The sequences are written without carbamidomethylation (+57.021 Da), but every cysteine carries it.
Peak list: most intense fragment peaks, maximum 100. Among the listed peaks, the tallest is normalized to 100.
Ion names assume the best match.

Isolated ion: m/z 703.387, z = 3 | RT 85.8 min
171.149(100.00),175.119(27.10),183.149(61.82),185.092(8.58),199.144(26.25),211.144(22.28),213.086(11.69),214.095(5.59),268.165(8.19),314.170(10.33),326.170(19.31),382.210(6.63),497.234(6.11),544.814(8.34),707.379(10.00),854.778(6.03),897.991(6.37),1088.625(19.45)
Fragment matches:
171.149	a2
183.149	internal PL-CO
175.119	y1
199.144	b2
211.144	internal PL
1088.625	y11
326.170	internal DPL
213.086	internal DP
314.170	b3
185.092	internal DP-CO
544.814	y11 2+
268.165	internal PLG
382.210	internal PLGN
897.991	y18 2+
Proposed sequence: VVDPLGNPIDGLGTVATTGRR
Reliability: low, 60%

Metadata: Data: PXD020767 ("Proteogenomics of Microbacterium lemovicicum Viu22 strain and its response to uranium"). The biological material was derived from Microbacterium sp. LEw-1055. Recorded for this sample: strain: Viu22. Protein cleavage by trypsin. The instrument used was Q Exactive HF.